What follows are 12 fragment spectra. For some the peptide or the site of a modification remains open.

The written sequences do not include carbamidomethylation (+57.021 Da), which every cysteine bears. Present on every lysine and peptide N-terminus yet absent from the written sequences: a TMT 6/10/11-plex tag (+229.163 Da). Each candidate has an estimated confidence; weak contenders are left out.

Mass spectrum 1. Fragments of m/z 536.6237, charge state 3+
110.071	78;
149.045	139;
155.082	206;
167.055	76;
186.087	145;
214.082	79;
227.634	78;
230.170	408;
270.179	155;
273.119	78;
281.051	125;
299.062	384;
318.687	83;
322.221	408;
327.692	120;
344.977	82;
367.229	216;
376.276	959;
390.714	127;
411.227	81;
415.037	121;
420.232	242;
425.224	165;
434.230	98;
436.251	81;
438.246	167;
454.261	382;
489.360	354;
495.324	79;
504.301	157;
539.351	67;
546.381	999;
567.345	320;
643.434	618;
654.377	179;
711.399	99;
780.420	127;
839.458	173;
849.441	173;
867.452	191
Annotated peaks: 110.071 imm. H, 155.082 internal-PG, 227.634 b2²⁺, 230.170 tag ion, 318.687 b4-H2O²⁺, 322.221 y4²⁺, 327.692 b4²⁺, 367.229 b1, 376.276 y1, 390.714 b6-H3PO4²⁺, 434.230 b7-H3PO4²⁺, 436.251 b2-H2O, 454.261 b2, 489.360 y2, 539.351 a3, 546.381 y3, 567.345 b3, 643.434 y4, 654.377 b4, 711.399 b5, 780.420 b6-H3PO4, 867.452 b7-H3PO4
Candidate sequences:
1. HSLSGS[Phospho]SPGIK (85%)
2. HSLSGSS[Phospho]PGIK (15%)
The site of the modification is ambiguous.
PTMs: phosphorylation on S6
Cleavages seen: 9 of 10
Taxon: Rattus norvegicus
Precursor neutral mass: 1606.849 Da

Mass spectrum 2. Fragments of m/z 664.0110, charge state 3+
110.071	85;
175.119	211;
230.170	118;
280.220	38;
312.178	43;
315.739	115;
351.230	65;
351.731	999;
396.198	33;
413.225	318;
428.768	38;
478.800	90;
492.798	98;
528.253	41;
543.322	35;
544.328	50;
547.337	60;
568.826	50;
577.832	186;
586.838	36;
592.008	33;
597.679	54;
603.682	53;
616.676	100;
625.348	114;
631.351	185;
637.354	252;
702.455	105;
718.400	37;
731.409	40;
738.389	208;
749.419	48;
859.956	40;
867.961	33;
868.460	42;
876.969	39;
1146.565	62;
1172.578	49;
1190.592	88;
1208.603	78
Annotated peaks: 110.071 imm. H, 175.119 y1, 230.170 tag ion, 312.178 y2, 351.731 b2²⁺, 396.198 y3-NH3, 413.225 y3, 428.768 b4²⁺, 492.798 b5²⁺, 528.253 y4, 543.322 b6²⁺, 577.832 b7-H3PO4²⁺, 631.351 precursor-H3PO4³⁺, 702.455 b2, 738.389 y6, 1190.592 y11-H3PO4
Candidate sequences:
1. KDPGQTS[Phospho]PLDTHR (99%)
PTMs: phosphorylation on S7
Cleavages seen: 9 of 12
Taxon: Rattus norvegicus
Precursor neutral mass: 1989.011 Da

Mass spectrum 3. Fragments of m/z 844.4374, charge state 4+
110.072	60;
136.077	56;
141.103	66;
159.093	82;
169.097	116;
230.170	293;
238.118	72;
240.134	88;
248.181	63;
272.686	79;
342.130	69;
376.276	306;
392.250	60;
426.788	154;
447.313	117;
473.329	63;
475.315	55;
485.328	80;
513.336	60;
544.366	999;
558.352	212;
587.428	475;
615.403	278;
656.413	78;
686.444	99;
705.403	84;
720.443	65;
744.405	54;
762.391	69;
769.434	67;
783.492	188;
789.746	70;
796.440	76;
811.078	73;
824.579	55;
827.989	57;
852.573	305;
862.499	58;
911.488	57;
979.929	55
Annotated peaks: 141.103 internal-PA-CO, 159.093 imm. W, 169.097 internal-PA, 230.170 tag ion, 240.134 internal-PAA, 272.686 y3²⁺, 376.276 y1, 392.250 y6²⁺, 426.788 b4²⁺, 447.313 y2, 475.315 b5²⁺, 544.366 y3, 558.352 b7-H3PO4²⁺, 587.428 b1, 615.403 y4, 656.413 b9-H3PO4²⁺, 686.444 y5, 705.403 b9²⁺, 720.443 b10-H3PO4²⁺, 769.434 b10²⁺, 783.492 y6, 824.579 a4, 827.989 b12-H3PO4²⁺, 852.573 b4, 911.488 b13-H3PO4²⁺
Candidate sequences:
1. KPPAPPS[Phospho]PVQSQS[Phospho]PSTNWSPAAPAK (70%)
2. KPPAPPS[Phospho]PVQSQSPSTNWS[Phospho]PAAPAK (20%)
The site of the modification is ambiguous.
Taxon: Rattus norvegicus
Precursor neutral mass: 3373.720 Da

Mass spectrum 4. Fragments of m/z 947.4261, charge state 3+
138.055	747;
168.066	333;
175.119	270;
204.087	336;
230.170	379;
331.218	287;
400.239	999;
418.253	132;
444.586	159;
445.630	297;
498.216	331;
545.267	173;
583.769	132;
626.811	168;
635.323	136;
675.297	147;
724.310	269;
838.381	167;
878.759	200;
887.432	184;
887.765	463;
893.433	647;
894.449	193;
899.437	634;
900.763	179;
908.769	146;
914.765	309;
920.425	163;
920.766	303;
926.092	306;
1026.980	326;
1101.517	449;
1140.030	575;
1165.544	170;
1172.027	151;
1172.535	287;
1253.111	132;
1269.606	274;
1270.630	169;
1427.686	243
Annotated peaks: 175.119 y1, 230.170 tag ion, 331.218 b1, 400.239 b2-H3PO4, 498.216 b2, 545.267 y5-CH4SO, 675.297 b9²⁺, 724.310 b4, 838.381 b13²⁺, 914.765 precursor-H3PO4³⁺, 926.092 precursor-CH4SO³⁺, 1101.517 y11-CH4SO, 1140.030 y22-CH4SO²⁺, 1172.027 y22²⁺, 1172.535 y22²⁺+i, 1269.606 y13-CH4SO, 1427.686 y15-CH4SO
Candidate sequences:
1. TS[Phospho]PEPQREDASPAPGTTAEEAM[Oxidation]SR (90%)
PTMs: phosphorylation on S2 and oxidation on M22
Cleavages seen: 6 of 23
Precursor neutral mass: 2839.256 Da

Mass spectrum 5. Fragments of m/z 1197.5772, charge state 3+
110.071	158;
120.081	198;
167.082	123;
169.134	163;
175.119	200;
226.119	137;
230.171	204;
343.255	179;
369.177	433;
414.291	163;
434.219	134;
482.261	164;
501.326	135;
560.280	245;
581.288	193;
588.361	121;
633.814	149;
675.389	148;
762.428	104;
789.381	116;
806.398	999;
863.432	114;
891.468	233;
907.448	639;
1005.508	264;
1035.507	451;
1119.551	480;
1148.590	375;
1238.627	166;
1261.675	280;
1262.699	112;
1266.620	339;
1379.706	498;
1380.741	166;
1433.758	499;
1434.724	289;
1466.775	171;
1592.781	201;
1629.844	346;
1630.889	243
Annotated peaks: 120.081 imm. F, 175.119 y1, 226.119 internal-PQ, 230.171 tag ion, 343.255 b1, 369.177 internal-PSSP, 414.291 b2, 434.219 y3, 482.261 internal-PVGDI, 501.326 b3, 581.288 y4, 588.361 b4, 675.389 b5, 762.428 b6, 789.381 y6-NH3, 806.398 y6, 891.468 b7, 907.448 y7, 1005.508 b8, 1035.507 y8, 1119.551 b9, 1148.590 y9, 1238.627 a10, 1261.675 y10, 1266.620 b10, 1379.706 b11, 1592.781 b14-H3PO4, 1629.844 y14
Candidate sequences:
1. IASSSSENNFLSGS[Phospho]PSSPVGDILQTPQFQMR (50%)
2. IASSSSENNFLSGSPSS[Phospho]PVGDILQTPQFQMR (40%)
3. IASSSSENNFLSGSPS[Phospho]SPVGDILQTPQFQMR (5%)
The site of the modification is ambiguous.
Taxon: Rattus norvegicus
Precursor neutral mass: 3589.710 Da

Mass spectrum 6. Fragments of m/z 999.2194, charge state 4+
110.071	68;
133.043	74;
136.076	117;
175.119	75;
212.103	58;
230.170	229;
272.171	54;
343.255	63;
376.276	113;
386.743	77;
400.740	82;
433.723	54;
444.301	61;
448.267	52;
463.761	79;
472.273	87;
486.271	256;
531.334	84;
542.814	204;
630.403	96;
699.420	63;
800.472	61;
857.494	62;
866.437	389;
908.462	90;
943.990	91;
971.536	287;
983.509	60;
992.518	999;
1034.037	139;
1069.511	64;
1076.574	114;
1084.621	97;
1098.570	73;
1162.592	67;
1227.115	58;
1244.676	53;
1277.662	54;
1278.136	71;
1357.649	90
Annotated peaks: 133.043 imm. C(cam), 136.076 imm. Y, 175.119 y1, 230.170 tag ion, 343.255 b1, 433.723 y7²⁺, 444.301 b2, 448.267 internal-PPPR, 531.334 b3, 630.403 b4, 699.420 b5-H3PO4, 800.472 b6-H3PO4, 857.494 b7-H3PO4, 866.437 y7, 943.990 y16²⁺, 971.536 b8-H3PO4, 983.509 y17-H2O²⁺, 992.518 y17²⁺, 1034.037 y18-H3PO4²⁺, 1069.511 b8, 1076.574 y9, 1084.621 b9-H3PO4, 1162.592 y20-H3PO4²⁺, 1227.115 y21-H3PO4²⁺, 1357.649 y23-H3PO4²⁺
Candidate sequences:
1. ITSVS[Phospho]TGNLCTEEQT[Phospho]PPPRPEAYPIPTQTYTR (85%)
2. ITSVST[Phospho]GNLCTEEQT[Phospho]PPPRPEAYPIPTQTYTR (15%)
The site of the modification is ambiguous.
PTMs: phosphorylation on S5 and phosphorylation on T15
Cleavages seen: 10 of 31
Precursor neutral mass: 3992.848 Da

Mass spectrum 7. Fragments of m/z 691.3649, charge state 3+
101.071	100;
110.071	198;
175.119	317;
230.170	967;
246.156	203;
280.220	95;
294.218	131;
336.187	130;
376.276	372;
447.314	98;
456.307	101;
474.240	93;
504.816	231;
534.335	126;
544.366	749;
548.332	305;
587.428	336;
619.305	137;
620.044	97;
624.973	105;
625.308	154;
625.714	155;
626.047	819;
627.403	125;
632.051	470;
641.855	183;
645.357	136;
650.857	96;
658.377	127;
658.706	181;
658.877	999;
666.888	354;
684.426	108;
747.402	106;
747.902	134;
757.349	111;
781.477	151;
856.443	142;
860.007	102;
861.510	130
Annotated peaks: 230.170 tag ion, 294.218 b1²⁺, 376.276 y1, 447.314 y2, 504.816 b6-H3PO4²⁺, 544.366 y3, 548.332 b7-H3PO4²⁺, 587.428 b1, 627.403 y4-H3PO4, 658.706 precursor-H3PO4³⁺, 684.426 y5-H3PO4, 781.477 y6-H3PO4
Candidate sequences:
1. KPPSAS[Phospho]SPGT[Phospho]PAK (55%)
2. KPPS[Phospho]ASSPGT[Phospho]PAK (35%)
3. KPPSASS[Phospho]PGT[Phospho]PAK (10%)
The site of the modification is ambiguous.
Precursor neutral mass: 2071.073 Da

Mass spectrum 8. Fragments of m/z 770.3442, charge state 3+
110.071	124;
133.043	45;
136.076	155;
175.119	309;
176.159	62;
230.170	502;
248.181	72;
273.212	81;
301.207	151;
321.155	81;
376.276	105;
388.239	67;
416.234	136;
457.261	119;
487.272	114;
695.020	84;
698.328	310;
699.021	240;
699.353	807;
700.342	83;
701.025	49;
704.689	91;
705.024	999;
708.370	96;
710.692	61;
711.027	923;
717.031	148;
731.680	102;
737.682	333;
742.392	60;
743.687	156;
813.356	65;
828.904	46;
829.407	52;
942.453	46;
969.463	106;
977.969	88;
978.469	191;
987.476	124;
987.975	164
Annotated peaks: 133.043 imm. C(cam), 136.076 imm. Y, 175.119 y1, 230.170 tag ion, 273.212 a1, 301.207 b1, 321.155 y2-NH3, 388.239 b2, 457.261 b3-H3PO4, 698.328 y5, 700.342 y9-H3PO4²⁺, 737.682 precursor-H3PO4³⁺, 813.356 y6, 828.904 y12-H3PO4²⁺, 829.407 y12-H3PO4²⁺+i
Candidate sequences:
1. ASS[Phospho]SGLCKS[Phospho]DSCLYR (80%)
2. ASS[Phospho]S[Phospho]GLCKSDSCLYR (10%)
3. ASSS[Phospho]GLCKS[Phospho]DSCLYR (5%)
The site of the modification is ambiguous.
Taxon: Rattus norvegicus
Precursor neutral mass: 2308.011 Da

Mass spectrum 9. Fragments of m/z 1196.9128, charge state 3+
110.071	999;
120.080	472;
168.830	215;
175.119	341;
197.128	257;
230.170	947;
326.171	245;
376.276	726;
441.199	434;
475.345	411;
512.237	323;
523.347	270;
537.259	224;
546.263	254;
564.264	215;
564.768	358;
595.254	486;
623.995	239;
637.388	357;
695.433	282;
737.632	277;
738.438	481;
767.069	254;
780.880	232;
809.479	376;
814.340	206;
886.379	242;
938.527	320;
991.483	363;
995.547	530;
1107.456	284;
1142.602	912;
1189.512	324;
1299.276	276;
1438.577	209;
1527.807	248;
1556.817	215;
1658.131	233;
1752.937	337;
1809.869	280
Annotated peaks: 120.080 imm. F, 230.170 tag ion, 326.171 internal-PVE, 376.276 y1, 441.199 internal-PVED, 512.237 internal-PVEDA, 523.347 y2, 637.388 y3, 738.438 y4, 809.479 y5, 938.527 y6, 995.547 y7, 1142.602 y8, 1189.512 b10, 1556.817 y12, 1752.937 y14
Candidate sequences:
1. TSSTGS[Phospho]SSNALFSTQAPVEDAVFGEATNFK (25%)
2. TSSTGSS[Phospho]SNALFSTQAPVEDAVFGEATNFK (20%)
3. TSSTGSSS[Phospho]NALFSTQAPVEDAVFGEATNFK (15%)
4. TSS[Phospho]TGSSSNALFSTQAPVEDAVFGEATNFK (10%)
5. none of these (30%)
The site of the modification is ambiguous.
Precursor neutral mass: 3587.717 Da

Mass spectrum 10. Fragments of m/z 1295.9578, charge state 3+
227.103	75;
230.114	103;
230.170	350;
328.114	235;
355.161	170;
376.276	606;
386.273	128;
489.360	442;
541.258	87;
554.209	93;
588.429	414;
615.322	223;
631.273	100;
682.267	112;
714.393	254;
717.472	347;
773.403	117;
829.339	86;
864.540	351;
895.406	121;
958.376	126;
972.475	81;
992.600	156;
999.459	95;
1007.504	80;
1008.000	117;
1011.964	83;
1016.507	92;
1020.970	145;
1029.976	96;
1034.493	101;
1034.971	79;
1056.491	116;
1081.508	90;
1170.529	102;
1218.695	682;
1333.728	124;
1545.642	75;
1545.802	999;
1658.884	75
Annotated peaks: 227.103 internal-PE, 230.114 internal-TQ, 230.170 tag ion, 328.114 internal-PDD, 355.161 internal-PEQ, 376.276 y1, 386.273 b1, 489.360 y2, 541.258 b7-H3PO4²⁺, 554.209 internal-PDDPE, 588.429 y3, 615.322 b3-H3PO4, 631.273 internal-PEQFE, 682.267 internal-PDDPEQ, 714.393 b4-H3PO4, 717.472 y4, 773.403 y11²⁺, 864.540 y5, 895.406 b5-H3PO4, 992.600 y6, 1029.976 b17-H3PO4²⁺, 1081.508 b7-H3PO4, 1218.695 y8, 1333.728 y9, 1545.802 y11, 1658.884 y12
Candidate sequences:
1. RCS[Phospho]VT[Phospho]SVESTVSSGTQTAIPDDPEQFEVIK (45%)
2. RCS[Phospho]VTS[Phospho]VESTVSSGTQTAIPDDPEQFEVIK (35%)
3. none of these (20%)
The site of the modification is ambiguous.
Precursor neutral mass: 3884.852 Da

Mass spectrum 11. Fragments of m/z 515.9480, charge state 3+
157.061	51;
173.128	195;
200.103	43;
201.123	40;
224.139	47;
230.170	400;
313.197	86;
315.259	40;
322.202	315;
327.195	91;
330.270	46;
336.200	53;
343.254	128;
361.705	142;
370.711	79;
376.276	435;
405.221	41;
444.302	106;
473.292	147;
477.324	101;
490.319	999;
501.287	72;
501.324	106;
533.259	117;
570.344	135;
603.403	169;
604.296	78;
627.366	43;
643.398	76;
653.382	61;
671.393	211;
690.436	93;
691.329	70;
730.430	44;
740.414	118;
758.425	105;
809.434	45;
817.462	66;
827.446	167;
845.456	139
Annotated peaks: 173.128 internal-SL-CO, 201.123 internal-SL, 230.170 tag ion, 315.259 a1, 343.254 b1, 376.276 y1, 444.302 b2, 473.292 y2-NH3, 490.319 y2, 501.324 b3, 570.344 b4-H3PO4, 603.403 y3, 671.393 b5-H3PO4, 690.436 y4, 758.425 b6-H3PO4, 845.456 b7-H3PO4
Candidate sequences:
1. LTGS[Phospho]TSSLNK (80%)
2. LTGST[Phospho]SSLNK (10%)
The site of the modification is ambiguous.
Precursor neutral mass: 1544.822 Da

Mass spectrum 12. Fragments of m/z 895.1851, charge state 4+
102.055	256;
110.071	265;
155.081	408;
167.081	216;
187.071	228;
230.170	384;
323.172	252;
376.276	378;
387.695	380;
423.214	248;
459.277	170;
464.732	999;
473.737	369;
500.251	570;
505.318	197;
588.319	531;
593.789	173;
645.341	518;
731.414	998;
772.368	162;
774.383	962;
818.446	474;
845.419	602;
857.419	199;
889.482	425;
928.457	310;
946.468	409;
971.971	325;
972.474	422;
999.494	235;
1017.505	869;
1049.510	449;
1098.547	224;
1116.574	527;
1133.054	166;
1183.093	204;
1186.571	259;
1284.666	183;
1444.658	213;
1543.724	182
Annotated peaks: 102.055 imm. E, 110.071 imm. H, 155.081 internal-PG, 187.071 internal-EG, 230.170 tag ion, 376.276 y1, 459.277 b3, 505.318 y2, 588.319 b4, 593.789 y8²⁺, 645.341 b5, 731.414 y4, 772.368 y11²⁺, 774.383 b6, 818.446 y5, 845.419 b7, 857.419 y13²⁺, 889.482 y6, 928.457 b8-H2O, 946.468 b8, 971.971 y15²⁺, 972.474 y15²⁺+i, 999.494 b9-H2O, 1017.505 b9, 1049.510 y7, 1098.547 y18²⁺, 1116.574 b10, 1133.054 y19-H3PO4²⁺, 1186.571 y8, 1284.666 b12-H3PO4, 1444.658 y10, 1543.724 y11
Candidate sequences:
1. ASAEGEATAVVS[Phospho]PGVTQAVVEEHCASPEEK (99%)
PTMs: phosphorylation on S12
Cleavages seen: 20 of 29
Taxon: Rattus norvegicus
Precursor neutral mass: 3576.711 Da

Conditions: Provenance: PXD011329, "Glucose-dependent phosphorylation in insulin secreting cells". Source organism: Rattus norvegicus. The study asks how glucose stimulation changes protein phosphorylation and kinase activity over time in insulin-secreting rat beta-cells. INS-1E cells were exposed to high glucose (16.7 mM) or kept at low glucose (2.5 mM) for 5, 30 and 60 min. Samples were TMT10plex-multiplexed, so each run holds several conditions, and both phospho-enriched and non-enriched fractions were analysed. RIPA lysis, TCEP reduction, iodoacetamide alkylation, methanol/chloroform precipitation, trypsin/LysC digestion, TMT10plex labelling and pooling, TiO2 phosphopeptide enrichment; nano RP-LC MS/MS on an LTQ Orbitrap Elite with C18 PepMap columns. enzyme=trypsin. Note that the instrument was LTQ Orbitrap Elite.